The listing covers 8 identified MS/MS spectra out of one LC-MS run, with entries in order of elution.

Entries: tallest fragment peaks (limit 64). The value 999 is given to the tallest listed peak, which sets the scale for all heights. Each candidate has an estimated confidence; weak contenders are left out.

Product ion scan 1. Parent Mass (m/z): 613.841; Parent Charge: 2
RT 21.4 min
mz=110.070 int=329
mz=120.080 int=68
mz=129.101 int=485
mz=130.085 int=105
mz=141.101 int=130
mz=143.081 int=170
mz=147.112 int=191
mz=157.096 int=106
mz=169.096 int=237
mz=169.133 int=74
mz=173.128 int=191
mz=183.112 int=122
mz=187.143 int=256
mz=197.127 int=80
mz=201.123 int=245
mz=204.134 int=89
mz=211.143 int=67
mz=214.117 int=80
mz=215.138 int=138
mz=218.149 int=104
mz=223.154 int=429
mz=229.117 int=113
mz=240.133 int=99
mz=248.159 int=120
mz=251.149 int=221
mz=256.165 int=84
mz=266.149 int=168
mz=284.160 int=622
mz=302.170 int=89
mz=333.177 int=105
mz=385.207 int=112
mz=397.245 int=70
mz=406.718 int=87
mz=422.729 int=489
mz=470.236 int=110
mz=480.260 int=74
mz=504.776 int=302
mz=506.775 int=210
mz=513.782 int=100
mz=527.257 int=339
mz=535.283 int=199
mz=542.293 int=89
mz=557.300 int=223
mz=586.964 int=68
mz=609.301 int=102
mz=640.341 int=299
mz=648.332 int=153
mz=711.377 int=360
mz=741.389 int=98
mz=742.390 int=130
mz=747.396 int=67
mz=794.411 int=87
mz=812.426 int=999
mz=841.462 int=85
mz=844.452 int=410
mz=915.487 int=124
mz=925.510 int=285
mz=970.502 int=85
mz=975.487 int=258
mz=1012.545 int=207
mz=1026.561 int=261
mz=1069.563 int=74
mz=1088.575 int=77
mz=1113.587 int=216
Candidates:
1) ISTITALGHEGK, 99%
Explained intensity: 56%
Residues the ladder does not order: none
Fragment matches: [(147.112, "y1"), (204.134, "y2"), (333.177, "y3"), (470.236, "y4"), (527.257, "y5"), (640.341, "y6"), (711.377, "y7"), (812.426, "y8"), (406.718, "y8(2+)"), (925.510, "y9"), (1026.561, "y10"), (513.782, "y10(2+)"), (1113.587, "y11"), (557.300, "y11(2+)"), (201.123, "b2"), (302.170, "b3"), (129.101, "y1-18"), (130.085, "y1-17"), (794.411, "y8-18"), (504.776, "y10-18(2+)"), (183.112, "b2-18"), (284.160, "b3-18"), (397.245, "b4-18"), (173.128, "a2"), (187.143, "internal-TI-28"), (197.127, "internal-TI-18"), (215.138, "internal-TI"), (110.070, "imm H")]

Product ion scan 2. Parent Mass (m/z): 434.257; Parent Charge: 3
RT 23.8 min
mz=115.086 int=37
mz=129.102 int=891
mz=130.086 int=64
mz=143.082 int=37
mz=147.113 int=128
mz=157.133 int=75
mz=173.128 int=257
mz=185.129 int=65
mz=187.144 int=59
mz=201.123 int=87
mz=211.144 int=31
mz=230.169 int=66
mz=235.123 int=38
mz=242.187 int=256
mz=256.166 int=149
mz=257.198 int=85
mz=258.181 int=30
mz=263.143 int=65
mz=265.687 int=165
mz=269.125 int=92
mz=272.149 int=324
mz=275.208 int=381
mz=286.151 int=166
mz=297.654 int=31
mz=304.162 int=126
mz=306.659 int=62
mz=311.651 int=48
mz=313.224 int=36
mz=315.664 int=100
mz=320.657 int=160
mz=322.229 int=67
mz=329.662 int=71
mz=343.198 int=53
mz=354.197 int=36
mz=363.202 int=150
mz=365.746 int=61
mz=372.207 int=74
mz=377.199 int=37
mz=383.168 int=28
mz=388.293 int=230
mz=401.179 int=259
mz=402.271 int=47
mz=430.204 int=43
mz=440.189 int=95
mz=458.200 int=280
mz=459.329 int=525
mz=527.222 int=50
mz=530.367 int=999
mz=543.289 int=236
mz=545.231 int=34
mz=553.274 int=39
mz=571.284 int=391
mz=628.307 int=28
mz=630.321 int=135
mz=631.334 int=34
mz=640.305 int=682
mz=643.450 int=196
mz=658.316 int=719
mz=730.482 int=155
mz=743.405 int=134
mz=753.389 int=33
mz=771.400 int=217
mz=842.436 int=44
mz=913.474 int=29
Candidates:
1) KELDEQVALKK, 90%
Explained intensity: 23%
Residues the ladder does not order: K1-V7
Fragment matches: [(147.113, "y1"), (275.208, "y2"), (388.293, "y3"), (459.329, "y4"), (230.169, "y4(2+)"), (129.102, "y1-18"), (130.086, "y1-17"), (257.198, "y2-18"), (258.181, "y2-17")]

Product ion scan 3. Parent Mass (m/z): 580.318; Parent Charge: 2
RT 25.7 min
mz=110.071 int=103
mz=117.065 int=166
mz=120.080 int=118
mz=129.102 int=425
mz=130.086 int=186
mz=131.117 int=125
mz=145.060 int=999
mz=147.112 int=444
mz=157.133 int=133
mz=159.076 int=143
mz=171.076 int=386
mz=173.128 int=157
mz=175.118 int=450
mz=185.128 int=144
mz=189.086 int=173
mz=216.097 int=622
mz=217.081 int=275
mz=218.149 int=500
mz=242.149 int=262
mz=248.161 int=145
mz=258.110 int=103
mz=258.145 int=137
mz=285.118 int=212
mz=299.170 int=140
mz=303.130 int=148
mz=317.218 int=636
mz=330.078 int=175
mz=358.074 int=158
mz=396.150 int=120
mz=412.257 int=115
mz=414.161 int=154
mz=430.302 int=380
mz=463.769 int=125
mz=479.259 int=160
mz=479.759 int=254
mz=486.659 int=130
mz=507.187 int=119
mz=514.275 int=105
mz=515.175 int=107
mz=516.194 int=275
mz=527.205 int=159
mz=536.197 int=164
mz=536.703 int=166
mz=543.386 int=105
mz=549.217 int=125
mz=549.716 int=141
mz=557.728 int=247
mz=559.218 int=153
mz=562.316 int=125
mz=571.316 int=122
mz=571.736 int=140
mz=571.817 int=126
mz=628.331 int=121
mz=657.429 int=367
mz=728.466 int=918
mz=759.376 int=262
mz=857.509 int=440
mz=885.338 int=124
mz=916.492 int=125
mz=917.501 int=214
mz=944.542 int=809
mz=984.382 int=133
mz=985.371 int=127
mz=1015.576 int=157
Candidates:
1) SGASEANLIVAK, 99%
Explained intensity: 58%
Residues the ladder does not order: S1-G2
Fragment matches: [(147.112, "y1"), (218.149, "y2"), (317.218, "y3"), (430.302, "y4"), (543.386, "y5"), (657.429, "y6"), (728.466, "y7"), (857.509, "y8"), (944.542, "y9"), (1015.576, "y10"), (145.060, "b2"), (216.097, "b3"), (303.130, "b4"), (129.102, "y1-18"), (130.086, "y1-17"), (463.769, "y9-18(2+)"), (285.118, "b4-18"), (414.161, "b5-18"), (117.065, "a2"), (571.316, "parent-18(2+)"), (159.076, "internal-AS"), (189.086, "internal-SE-28"), (217.081, "internal-SE"), (299.170, "internal-ANL"), (412.257, "internal-ANLI"), (571.817, "parent-18(2+) 13C")]

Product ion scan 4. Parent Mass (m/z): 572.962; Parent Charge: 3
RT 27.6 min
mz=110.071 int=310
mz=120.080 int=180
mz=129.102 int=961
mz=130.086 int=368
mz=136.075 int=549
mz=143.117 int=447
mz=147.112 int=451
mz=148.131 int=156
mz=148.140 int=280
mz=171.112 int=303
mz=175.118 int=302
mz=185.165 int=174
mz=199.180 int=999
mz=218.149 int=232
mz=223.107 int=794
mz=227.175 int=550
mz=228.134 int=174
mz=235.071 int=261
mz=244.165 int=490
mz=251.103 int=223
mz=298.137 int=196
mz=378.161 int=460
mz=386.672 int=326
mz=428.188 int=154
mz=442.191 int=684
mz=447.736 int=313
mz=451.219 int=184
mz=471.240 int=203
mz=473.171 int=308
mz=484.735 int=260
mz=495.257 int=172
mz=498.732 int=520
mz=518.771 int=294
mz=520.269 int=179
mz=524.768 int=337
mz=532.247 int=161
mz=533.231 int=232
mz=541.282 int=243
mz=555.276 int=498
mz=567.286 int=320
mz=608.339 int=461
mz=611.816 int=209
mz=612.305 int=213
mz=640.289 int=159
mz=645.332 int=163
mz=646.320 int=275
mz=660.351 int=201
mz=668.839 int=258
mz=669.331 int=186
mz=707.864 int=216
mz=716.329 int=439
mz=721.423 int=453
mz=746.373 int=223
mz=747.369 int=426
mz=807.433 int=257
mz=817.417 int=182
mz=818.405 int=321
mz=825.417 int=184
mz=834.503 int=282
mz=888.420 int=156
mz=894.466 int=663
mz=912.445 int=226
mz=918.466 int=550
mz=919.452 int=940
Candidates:
1) C[+71.0371]KAEHDQLLLNYAK, 90%
Fragment matches: [(147.112, "y1"), (218.149, "y2"), (495.257, "y4"), (608.339, "y5"), (721.423, "y6"), (834.503, "y7"), (707.864, "y12(2+)"), (640.289, "b5"), (378.161, "b6(2+)"), (442.191, "b7(2+)"), (498.732, "b8(2+)"), (555.276, "b9(2+)"), (611.816, "b10(2+)"), (668.839, "b11(2+)"), (129.102, "y1-18"), (130.086, "y1-17"), (567.286, "parent-17(3+)"), (110.071, "imm H"), (136.075, "imm Y")]

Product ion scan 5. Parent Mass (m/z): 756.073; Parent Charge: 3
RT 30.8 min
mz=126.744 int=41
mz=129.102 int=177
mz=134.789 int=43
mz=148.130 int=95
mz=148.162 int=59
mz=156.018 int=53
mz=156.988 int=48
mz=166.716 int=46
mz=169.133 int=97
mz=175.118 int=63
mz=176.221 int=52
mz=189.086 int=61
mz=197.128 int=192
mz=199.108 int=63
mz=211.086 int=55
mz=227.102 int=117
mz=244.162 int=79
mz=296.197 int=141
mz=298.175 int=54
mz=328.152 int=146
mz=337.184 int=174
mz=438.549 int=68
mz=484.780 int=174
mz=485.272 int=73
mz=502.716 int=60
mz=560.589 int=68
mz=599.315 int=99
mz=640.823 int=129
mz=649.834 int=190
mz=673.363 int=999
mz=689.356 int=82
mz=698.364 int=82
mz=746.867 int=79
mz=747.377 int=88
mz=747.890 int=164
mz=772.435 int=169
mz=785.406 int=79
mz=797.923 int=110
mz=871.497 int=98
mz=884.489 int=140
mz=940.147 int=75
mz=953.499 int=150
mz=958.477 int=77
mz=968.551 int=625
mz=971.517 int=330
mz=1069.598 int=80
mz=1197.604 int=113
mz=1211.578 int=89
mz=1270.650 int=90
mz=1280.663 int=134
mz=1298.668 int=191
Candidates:
1) RKELEEVSPETPVVPATTQR, 90%
Explained intensity: 75%
Residues the ladder does not order: R1-E6, P9-E10, P15-Q19
Fragment matches: [(175.118, "y1"), (673.363, "y6"), (337.184, "y6(2+)"), (772.435, "y7"), (871.497, "y8"), (968.551, "y9"), (484.780, "y9(2+)"), (1069.598, "y10"), (785.406, "b6"), (884.489, "b7"), (971.517, "b8"), (1197.604, "b10"), (599.315, "b10(2+)"), (1298.668, "b11"), (649.834, "b11(2+)"), (698.364, "b12(2+)"), (747.890, "b13(2+)"), (953.499, "b8-18"), (1280.663, "b11-18"), (640.823, "b11-18(2+)"), (689.356, "b12-18(2+)"), (169.133, "internal-PV-28"), (197.128, "internal-PV"), (199.108, "internal-TP"), (227.102, "internal-PE"), (296.197, "internal-PVV"), (298.175, "internal-TPV"), (328.152, "internal-PET")]

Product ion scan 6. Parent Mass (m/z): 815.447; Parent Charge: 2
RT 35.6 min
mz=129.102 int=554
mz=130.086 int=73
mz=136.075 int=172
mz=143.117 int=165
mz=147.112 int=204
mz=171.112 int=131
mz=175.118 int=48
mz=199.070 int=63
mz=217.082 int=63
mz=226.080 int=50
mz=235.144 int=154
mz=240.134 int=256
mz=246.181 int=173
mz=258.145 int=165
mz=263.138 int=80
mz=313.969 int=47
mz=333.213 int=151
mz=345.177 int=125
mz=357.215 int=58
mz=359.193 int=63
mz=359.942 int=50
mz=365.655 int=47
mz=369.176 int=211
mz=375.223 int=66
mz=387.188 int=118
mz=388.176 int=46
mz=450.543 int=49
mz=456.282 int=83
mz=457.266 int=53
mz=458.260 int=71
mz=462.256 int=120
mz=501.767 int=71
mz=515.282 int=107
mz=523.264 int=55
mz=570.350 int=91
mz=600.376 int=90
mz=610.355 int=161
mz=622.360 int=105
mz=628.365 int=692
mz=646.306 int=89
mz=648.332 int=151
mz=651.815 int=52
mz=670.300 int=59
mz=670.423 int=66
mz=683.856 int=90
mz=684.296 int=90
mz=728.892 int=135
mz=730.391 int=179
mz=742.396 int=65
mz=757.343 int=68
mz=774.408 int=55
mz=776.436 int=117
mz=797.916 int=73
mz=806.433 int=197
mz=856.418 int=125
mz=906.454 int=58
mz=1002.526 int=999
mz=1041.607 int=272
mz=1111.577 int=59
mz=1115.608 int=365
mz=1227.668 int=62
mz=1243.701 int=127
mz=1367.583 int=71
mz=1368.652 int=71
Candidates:
1) GLSEKLPEKWESVK, 99%
Explained intensity: 70%
Residues the ladder does not order: G1-L2, P7-E8
Fragment matches: [(147.112, "y1"), (246.181, "y2"), (333.213, "y3"), (462.256, "y4"), (648.332, "y5"), (776.436, "y6"), (1002.526, "y8"), (501.767, "y8(2+)"), (1115.608, "y9"), (1243.701, "y10"), (622.360, "y10(2+)"), (730.391, "y12(2+)"), (171.112, "b2"), (258.145, "b3"), (387.188, "b4"), (515.282, "b5"), (628.365, "b6"), (742.396, "b13(2+)"), (129.102, "y1-18"), (130.086, "y1-17"), (240.134, "b3-18"), (369.176, "b4-18"), (610.355, "b6-18"), (683.856, "b12-18(2+)"), (143.117, "a2"), (359.193, "a4"), (806.433, "parent-18(2+)"), (199.070, "internal-SE-18"), (217.082, "internal-SE"), (345.177, "internal-SEK"), (458.260, "internal-LSEK")]

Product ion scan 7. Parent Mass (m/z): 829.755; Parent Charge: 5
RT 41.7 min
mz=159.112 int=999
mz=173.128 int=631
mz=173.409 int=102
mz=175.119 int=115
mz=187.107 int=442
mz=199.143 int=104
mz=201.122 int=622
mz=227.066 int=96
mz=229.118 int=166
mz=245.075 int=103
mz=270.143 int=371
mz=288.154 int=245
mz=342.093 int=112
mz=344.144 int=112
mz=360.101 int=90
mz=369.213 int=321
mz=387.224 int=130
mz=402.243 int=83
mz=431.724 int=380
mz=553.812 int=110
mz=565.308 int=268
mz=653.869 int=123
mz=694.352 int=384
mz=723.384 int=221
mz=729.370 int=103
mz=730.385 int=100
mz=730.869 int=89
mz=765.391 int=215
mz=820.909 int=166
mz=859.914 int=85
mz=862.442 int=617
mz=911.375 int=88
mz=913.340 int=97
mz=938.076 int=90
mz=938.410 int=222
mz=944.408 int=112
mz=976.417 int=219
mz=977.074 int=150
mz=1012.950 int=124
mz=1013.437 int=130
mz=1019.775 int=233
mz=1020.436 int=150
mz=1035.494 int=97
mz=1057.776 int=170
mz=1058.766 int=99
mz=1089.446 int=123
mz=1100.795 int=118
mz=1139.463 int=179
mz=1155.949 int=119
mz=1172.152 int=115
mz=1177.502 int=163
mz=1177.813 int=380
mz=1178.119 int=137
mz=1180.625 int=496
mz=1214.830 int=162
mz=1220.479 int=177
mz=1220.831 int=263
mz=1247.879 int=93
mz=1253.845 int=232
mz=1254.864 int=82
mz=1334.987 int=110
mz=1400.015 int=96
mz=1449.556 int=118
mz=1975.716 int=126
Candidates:
1) SVTVVEDDEDEDGDDLLHHHHGSHC[+71.0371]SSSGDPAEYNLR, 90%
Fragment matches: [(175.119, "y1"), (402.243, "y3"), (565.308, "y4"), (694.352, "y5"), (765.391, "y6"), (862.442, "y7"), (431.724, "y7(2+)"), (944.408, "y17(2+)"), (1012.950, "y18(2+)"), (938.076, "y25(3+)"), (976.417, "y26(3+)"), (1057.776, "y28(3+)"), (1100.795, "y29(3+)"), (1220.479, "y32(3+)"), (187.107, "b2"), (288.154, "b3"), (387.224, "b4"), (1089.446, "b10"), (270.143, "b3-18"), (369.213, "b4-18"), (159.112, "a2"), (173.128, "internal-VT-28"), (199.143, "internal-VV"), (201.122, "internal-VT"), (227.066, "internal-ED-18"), (229.118, "internal-VE"), (245.075, "internal-ED"), (342.093, "internal-EDD-18"), (344.144, "internal-VED"), (360.101, "internal-EDD"), (938.410, "y25(3+) 13C")]

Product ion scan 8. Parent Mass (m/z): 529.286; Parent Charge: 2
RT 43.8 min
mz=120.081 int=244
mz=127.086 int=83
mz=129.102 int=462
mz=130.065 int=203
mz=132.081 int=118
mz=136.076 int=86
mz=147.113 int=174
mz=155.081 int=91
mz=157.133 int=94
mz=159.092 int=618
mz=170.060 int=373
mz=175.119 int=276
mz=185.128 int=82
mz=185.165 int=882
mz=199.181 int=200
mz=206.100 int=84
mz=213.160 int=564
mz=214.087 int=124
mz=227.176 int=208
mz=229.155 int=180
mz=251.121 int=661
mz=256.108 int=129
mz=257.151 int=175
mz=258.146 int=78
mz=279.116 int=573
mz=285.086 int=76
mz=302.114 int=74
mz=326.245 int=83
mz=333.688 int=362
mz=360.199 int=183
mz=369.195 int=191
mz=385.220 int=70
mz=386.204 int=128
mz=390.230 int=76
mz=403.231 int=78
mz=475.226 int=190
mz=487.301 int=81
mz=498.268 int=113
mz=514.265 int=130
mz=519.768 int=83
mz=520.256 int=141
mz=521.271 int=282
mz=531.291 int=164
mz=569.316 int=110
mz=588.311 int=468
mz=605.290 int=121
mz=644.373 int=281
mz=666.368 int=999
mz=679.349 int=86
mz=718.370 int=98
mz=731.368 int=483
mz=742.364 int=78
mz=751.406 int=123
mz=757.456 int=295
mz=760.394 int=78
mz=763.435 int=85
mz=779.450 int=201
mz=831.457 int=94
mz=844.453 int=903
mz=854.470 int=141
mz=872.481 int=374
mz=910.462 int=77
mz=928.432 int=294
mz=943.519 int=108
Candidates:
1) MFLPSLGHR, 99%
Explained intensity: 26%
Residues the ladder does not order: M1-F2, S5-L6, G7-H8
Fragment matches: [(175.119, "y1"), (369.195, "y3"), (569.316, "y5"), (666.368, "y6"), (333.688, "y6(2+)"), (779.450, "y7"), (390.230, "y7(2+)"), (279.116, "b2"), (251.121, "a2"), (258.146, "internal-SLG"), (120.081, "imm F")]

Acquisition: The material is from Homo sapiens. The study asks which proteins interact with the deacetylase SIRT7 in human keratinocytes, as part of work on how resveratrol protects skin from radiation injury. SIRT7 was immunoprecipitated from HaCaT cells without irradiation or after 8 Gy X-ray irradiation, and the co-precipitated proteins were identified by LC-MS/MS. Sample details: strain: HaCaT; material: keratinocyte cell lysate; medium: DMEM with 10% fetal bovine serum. The enzyme used for digestion was trypsin. MS2 spectra: HCD, acquired on Orbitrap Fusion.